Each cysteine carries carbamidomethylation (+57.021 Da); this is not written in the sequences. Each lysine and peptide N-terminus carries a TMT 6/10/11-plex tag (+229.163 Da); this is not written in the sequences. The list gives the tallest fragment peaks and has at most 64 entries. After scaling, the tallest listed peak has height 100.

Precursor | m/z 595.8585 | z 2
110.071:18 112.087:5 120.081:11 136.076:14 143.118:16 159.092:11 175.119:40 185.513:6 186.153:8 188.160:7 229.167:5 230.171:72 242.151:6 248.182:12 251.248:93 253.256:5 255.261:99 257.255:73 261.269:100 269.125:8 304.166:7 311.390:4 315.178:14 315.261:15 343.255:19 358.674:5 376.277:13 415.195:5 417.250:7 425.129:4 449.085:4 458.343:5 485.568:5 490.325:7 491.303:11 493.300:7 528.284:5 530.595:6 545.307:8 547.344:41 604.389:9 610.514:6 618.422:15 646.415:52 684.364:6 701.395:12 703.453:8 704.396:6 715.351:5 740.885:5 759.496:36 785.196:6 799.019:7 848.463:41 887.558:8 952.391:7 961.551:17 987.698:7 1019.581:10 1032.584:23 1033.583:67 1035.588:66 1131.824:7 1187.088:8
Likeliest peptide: LFGVLQER
Estimated probability: 0.99
Formula: C52[13C]4H92N13[15N]O14; Calculated mass: 1189.7022 Da; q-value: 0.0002; Protein match: Uncharacterized protein (MGAL_10B001404, A0A8B6CWY0); Residues: 51-58; Taxon: Mytilus galloprovincialis; Observed mass: 1189.702 Da; Order not fixed by the main ion series: none
Annotated peaks:
- R-NH3 immonium, 112.087
- F immonium, 120.081
- y1, 175.119
- cleaved tag, 230.171
- y2, 304.166
- a1, 315.261
- b1, 343.255
- y3-NH3, 415.195
- int(FGVL), 417.250
- b2, 490.325
- y4-NH3, 528.284
- y4, 545.307
- b3, 547.344
- a4, 618.422
- b4, 646.415
- y6-NH3, 684.364
- y6, 701.395
- b5, 759.496
- y7, 848.463
- b6, 887.558

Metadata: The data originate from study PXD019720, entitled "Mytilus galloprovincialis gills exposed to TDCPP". The sample material stems from Mytilus galloprovincialis. Sample conditions: run type: fraction series; material: gills; mixed conditions: control, solvent control (acetone) and TDCPP 10 µg/L at 7 and 28 days; extract: high pH reversed-phase peptide fraction; fraction: fraction 7. Proteins were proteolysed with trypsin. MS instrument: LTQ Orbitrap Elite.